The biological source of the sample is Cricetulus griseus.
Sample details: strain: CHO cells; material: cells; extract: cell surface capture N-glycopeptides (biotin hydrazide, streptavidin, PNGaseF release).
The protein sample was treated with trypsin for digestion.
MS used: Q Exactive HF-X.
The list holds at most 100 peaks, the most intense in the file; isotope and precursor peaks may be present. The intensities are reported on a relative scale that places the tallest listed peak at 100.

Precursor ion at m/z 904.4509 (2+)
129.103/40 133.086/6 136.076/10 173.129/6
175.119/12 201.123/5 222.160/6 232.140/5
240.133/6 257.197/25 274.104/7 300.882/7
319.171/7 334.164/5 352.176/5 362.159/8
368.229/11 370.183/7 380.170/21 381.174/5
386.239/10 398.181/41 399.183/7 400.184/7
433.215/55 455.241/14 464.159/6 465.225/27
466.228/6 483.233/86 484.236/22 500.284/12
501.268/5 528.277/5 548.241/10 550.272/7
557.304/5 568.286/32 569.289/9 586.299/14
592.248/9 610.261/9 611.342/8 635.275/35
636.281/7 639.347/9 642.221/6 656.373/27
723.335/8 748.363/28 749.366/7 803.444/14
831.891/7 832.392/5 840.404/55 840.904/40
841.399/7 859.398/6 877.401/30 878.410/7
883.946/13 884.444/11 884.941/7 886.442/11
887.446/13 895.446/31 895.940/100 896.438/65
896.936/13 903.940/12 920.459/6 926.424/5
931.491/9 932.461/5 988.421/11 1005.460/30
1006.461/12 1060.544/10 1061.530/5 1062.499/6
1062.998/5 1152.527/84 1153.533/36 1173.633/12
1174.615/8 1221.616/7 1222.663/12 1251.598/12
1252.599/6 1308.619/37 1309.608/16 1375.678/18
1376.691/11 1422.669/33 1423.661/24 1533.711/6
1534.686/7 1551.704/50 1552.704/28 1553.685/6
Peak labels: int IS-CO at 173.129 | y1 at 175.119 | int IS at 201.123 | y2 at 232.140 | b2 at 257.197 | y3 at 319.171 | b3-H2O at 368.229 | b3 at 386.239 | int ENGV at 400.184 | y4 at 433.215 | b4 at 500.284 | y5 at 548.241 | b5 at 557.304 | y6 at 635.275 | y6 isotope at 636.281 | b6-NH3 at 639.347 | b6 at 656.373 | y7 at 748.363 | y7 isotope at 749.366 | b7 at 803.444 | y15-NH3++ at 831.891 | y15-NH3++ isotope at 832.392 | y15++ at 840.404 | y15++ isotope at 840.904 | y15++ 2nd isotope at 841.399 | y8-H2O at 859.398 | y8 at 877.401 | y8 isotope at 878.410 | prec-H2O++ at 895.446 | prec-NH3++ at 895.940 | prec-NH3++ isotope at 896.438 | prec-NH3++ 2nd isotope at 896.936 | y9 at 1005.460 | y9 isotope at 1006.461 | b9 at 1060.544 | y10 at 1152.527 | y10 isotope at 1153.533 | b10 at 1173.633 | y11 at 1251.598 | y11 isotope at 1252.599 | y12 at 1308.619 | b12 at 1375.678 | b12 isotope at 1376.691 | y13 at 1422.669 | y13 isotope at 1423.661 | y14-NH3 at 1534.686 | y14 at 1551.704 | y14 isotope at 1552.704
Top candidate: KKENGVFQEISN(deam)NSGR 0.99
Calculated monoisotopic mass: 1806.8860 Da
Matched intensity: 63%
Bond coverage: 15 of 15
Residues whose order the peaks leave open: none